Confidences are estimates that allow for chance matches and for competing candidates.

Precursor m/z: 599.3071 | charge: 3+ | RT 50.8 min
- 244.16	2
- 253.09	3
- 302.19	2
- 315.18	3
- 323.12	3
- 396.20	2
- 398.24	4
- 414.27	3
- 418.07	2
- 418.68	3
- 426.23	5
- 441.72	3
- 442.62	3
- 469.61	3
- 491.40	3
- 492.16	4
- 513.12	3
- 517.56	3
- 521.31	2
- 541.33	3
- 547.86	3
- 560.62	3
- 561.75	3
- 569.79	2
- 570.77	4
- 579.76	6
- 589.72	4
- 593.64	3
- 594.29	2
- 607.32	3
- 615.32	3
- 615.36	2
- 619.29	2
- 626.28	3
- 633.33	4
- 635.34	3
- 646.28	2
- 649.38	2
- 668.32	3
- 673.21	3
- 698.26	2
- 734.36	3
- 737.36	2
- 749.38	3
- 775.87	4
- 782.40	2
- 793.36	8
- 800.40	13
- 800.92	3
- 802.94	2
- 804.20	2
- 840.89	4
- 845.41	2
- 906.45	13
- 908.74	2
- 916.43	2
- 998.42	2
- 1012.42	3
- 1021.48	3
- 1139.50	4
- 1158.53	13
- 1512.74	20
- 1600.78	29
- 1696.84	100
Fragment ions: 633.33 = y5 | 793.36 = y6 | 906.45 = y7 | 1021.48 = y8 | 1158.53 = y9 | 579.76 = y9²⁺ | 1512.74 = y13 | 800.40 = y14²⁺ | 1696.84 = y15 | 668.32 = b13²⁺ | 615.32 = y5-H2O | 570.77 = y9-H2O²⁺ | 593.64 = p-NH3³⁺ | 253.09 = int. HD | 426.23 = int. PSGAL
Best candidate: VPSGALIHDIC[Carbamidomethyl]GDWKK (99%)
Calculated mass: 1794.9087 Da
Precursor error: -5.1 ppm
Bonds covered: 9 of 15
Organism: Bos taurus
Residues whose order the peaks leave open: G4-I7, G12-D13, W14-K16

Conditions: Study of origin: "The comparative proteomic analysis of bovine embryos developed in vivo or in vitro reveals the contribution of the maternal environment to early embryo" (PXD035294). The sample under study is from Bos taurus. The digest was prepared with trypsin. The mass spectrometer used for acquisition was timsTOF.